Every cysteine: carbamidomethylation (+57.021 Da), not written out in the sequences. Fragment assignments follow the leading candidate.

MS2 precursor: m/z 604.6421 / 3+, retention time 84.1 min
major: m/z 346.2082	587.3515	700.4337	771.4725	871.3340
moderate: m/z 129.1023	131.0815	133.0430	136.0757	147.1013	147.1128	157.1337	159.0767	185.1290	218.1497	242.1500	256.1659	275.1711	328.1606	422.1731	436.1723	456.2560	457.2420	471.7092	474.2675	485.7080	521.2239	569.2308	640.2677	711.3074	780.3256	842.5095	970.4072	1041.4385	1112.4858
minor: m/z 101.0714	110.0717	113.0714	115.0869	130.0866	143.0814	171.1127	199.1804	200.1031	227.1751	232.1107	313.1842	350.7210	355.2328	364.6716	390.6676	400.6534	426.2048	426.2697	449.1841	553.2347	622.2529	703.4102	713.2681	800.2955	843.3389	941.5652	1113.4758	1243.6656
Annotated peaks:
- 147.1128: y1 +K
- 218.1497: y2 +A
- 275.1711: y3 +G
- 346.2082: y4 +A
- 474.2675: y5 +Q
- 587.3515: y6 +L
- 700.4337: y7 +L
- 350.7210: y7²⁺
- 771.4725: y8 +A
- 842.5095: y9 +A
- 159.0767: b2 +AS
- 569.2308: b6
- 640.2677: b7 +A
- 711.3074: b8 +A
- 871.3340: b9 +C
- 436.1723: b9²⁺
- 970.4072: b10 +V
- 485.7080: b10²⁺
- 1041.4385: b11 +A
- 521.2239: b11²⁺
- 1112.4858: b12 +A
- 129.1023: y1-H2O
- 130.0866: y1-NH3
- 457.2420: y5-NH3
- 622.2529: b7-H2O
- 131.0815: a2
- 843.3389: a9
- 115.0869: internal AA-CO
- 143.0814: internal AA
- 157.1337: internal AL-CO
- 171.1127: internal VA
- 185.1290: internal AL
- 199.1804: internal LL-CO
- 200.1031: internal QA
- 227.1751: internal LL
- 242.1500: internal LQ
- 256.1659: internal AAL
- 313.1842: internal LQA
- 328.1606: internal QAGA
- 355.2328: internal LLQ
- 426.2697: internal ALLQ
- 101.0714: immonium Q
- 110.0717: immonium H
- 133.0430: immonium C(cam)
Peptide candidates:
1. ASSEGHAACVAALLQAGAK 0.99
Formula: C75H126N24O26S
Precursor mass error: +2.7 ppm
Explained intensity: 82%
Bond coverage: 14 of 18
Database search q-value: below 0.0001
Taxon: Chlamydomonas reinhardtii

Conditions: Sample from Chlamydomonas reinhardtii. Conditions of this sample: strain: 21gr (CC-1690, mt+); genotype: wild type; material: cilia. Enzyme used for proteolysis: trypsin. For these measurements the instrument was Q Exactive HF and fragmentation was done by HCD.